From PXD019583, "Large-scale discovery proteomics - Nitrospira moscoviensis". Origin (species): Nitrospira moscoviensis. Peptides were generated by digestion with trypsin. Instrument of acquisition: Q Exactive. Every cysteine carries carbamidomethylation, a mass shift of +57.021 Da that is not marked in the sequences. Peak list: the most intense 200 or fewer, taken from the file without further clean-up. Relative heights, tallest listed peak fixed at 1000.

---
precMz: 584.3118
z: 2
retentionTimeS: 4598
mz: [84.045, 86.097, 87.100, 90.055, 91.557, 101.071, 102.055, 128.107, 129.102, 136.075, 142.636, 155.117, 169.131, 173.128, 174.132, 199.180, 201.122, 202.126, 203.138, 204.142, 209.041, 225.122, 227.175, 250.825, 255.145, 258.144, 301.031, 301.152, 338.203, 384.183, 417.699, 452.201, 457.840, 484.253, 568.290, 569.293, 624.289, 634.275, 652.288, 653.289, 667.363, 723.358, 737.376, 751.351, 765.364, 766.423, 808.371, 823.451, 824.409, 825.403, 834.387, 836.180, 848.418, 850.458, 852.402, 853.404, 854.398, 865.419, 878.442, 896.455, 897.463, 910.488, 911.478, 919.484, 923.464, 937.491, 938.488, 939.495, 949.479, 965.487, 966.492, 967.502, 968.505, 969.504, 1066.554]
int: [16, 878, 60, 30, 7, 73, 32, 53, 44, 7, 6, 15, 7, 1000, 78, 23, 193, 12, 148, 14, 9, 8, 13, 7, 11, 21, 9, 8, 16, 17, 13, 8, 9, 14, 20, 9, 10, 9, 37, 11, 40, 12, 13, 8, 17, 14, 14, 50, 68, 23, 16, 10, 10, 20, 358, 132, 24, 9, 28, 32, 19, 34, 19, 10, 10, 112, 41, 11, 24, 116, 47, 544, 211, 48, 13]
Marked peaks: 90.055 (y1 +A); 203.138 (y2 +L); 568.290 (y5 +TE(+21.98)I); 667.363 (y6 +V); 766.423 (y7 +V); 823.451 (y8 +G); 910.488 (y9 +S); 967.502 (y10 +G); 201.122 (b2 +TV); 258.144 (b3 +G); 852.402 (b9); 965.487 (b10 +I); 949.479 (y10-H2O); 384.183 (b5-H2O); 834.387 (b9-H2O); 173.128 (a2); 824.409 (a9); 937.491 (a10); 199.180 (int(IL-CO)); 227.175 (int(IL)); 301.152 (int(VGSG)); 86.097 (immonium L/I); 87.100 (immonium L/I+i); 174.132 (a2+i); 202.126 (b2+i); 204.142 (y2+i); 569.293 (y5+i); 853.404 (b9+i); 938.488 (a10+i); 939.495 (a10+2i); 966.492 (b10+i); 968.505 (y10+i); 969.504 (y10+2i)
Call: TVGSGVVTEILA plus a sodium ion in place of a proton (+21.982 Da), site not determined, high
From protein: Elongation factor Tu (tufB, A0A0K2G9S8)